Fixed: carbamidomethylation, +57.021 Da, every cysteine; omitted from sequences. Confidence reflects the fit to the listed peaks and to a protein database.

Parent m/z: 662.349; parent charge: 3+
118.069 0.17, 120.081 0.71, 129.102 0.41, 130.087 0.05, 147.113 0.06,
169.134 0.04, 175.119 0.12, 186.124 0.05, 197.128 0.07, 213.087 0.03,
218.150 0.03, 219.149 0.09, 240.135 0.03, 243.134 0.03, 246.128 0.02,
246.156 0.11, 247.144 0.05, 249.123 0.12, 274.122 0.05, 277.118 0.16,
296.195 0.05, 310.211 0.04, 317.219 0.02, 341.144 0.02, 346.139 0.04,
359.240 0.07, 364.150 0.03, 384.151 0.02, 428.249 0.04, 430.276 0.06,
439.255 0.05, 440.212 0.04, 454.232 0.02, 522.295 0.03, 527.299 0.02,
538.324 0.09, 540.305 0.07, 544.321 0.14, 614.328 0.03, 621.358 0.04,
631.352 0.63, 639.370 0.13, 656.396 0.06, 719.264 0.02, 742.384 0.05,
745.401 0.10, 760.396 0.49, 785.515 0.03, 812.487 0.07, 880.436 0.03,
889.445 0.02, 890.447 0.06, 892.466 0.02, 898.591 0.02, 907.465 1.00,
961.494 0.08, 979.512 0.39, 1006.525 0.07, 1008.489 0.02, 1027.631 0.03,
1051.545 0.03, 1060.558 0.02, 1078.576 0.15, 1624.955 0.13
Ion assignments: 175.119 (y1 +R), 246.156 (y2 +A), 359.240 (y3 +I), 430.276 (y4 +A), 544.321 (y5 +N), 631.352 (y6 +S), 760.396 (y7 +E), 907.465 (y8 +F), 454.232 (y8^2), 1006.525 (y9 +V), 197.128 (b2 +VP), 296.195 (b3 +V), 538.324 (b5 +LE), 639.370 (b6 +T), 979.512 (b10), 1078.576 (b11 +V), 527.299 (y5-17), 614.328 (y6-17), 742.384 (y7-18), 889.445 (y8-18), 621.358 (b6-18), 961.494 (b10-18), 1060.558 (b11-18), 169.134 (a2), 213.087 (PD internal), 219.149 (VF-28 internal), 243.134 (LE internal), 247.144 (VF internal), 249.123 (FE-28 internal), 277.118 (FE internal), 310.211 (PVL internal), 341.144 (PDGA internal), 346.139 (FES-18 internal), 364.150 (FES internal), 439.255 (PVLE internal), 440.212 (PDGAV internal), 540.305 (PVLET internal), 120.081 (imm F)
First choice: VPVLETPDGAVFESNAIAR [confident, 99%]
Chemical formula: C88H141N23O29 | Calculated monoisotopic mass: 1984.0266 Da | Cleavages seen: 13 of 18 | From protein: Elongation factor 1-gamma 2 (LOC100832936, I1GXU5) | Protein's organism: Brachypodium distachyon | Neutral mass: 1984.025 Da | Order not shown by the fragments: V1-P2, L4-E5, P7-A10

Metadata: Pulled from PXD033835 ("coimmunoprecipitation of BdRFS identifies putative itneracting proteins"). Source species: Brachypodium distachyon. Sample conditions: material: leaf; health: healthy; extract: co-immunoprecipitation eluate, in-gel trypsin digest. The protease here was trypsin. Acquisition instrument: Q Exactive HF. Fragments with a clear isotope pattern were recalculated as singly charged ions.